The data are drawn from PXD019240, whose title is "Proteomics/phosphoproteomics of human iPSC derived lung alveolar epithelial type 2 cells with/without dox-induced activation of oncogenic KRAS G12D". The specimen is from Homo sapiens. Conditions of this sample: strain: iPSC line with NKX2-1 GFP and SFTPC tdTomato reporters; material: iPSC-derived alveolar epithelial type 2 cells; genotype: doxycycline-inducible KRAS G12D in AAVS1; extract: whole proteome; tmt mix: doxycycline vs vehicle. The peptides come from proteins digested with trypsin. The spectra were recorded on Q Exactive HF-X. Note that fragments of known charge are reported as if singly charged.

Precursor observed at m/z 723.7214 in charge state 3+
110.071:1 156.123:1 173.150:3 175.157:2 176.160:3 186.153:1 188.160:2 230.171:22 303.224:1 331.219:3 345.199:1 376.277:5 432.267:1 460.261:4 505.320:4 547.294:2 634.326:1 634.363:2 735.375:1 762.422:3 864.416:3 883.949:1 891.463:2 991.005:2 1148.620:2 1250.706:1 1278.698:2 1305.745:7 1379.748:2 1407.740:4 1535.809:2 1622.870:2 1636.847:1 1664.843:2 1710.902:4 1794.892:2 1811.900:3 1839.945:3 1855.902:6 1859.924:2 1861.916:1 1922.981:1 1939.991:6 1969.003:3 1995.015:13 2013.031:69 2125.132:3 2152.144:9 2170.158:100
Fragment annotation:
230.171 → tag ion
303.224 → a(1)
331.219 → b(1)
376.277 → y(1)
432.267 → a(2)
460.261 → b(2)
505.320 → y(2)
547.294 → b(3)
634.326 → b(4)
634.363 → y(3)
735.375 → b(5)
762.422 → y(4)
864.416 → b(6)
891.463 → y(5)
1250.706 → a(8)
1278.698 → b(8)
1305.745 → y(7)
1379.748 → a(9)
1407.740 → b(9)
1535.809 → b(10)
1622.870 → y(10)
1636.847 → a(11)
1664.843 → b(11)
Proposed sequence: (tmt)-TESSTEGK(tmt)EQEEK(tmt), near certain, 99%
Elemental formula: C82[13C]12H156N19[15N]3O35 | Theoretical neutral mass: 2168.1417 Da | Bond coverage: 11 of 12 | Protein match: Matrin-3 (MATR3, P43243) | Protein positions: 618-630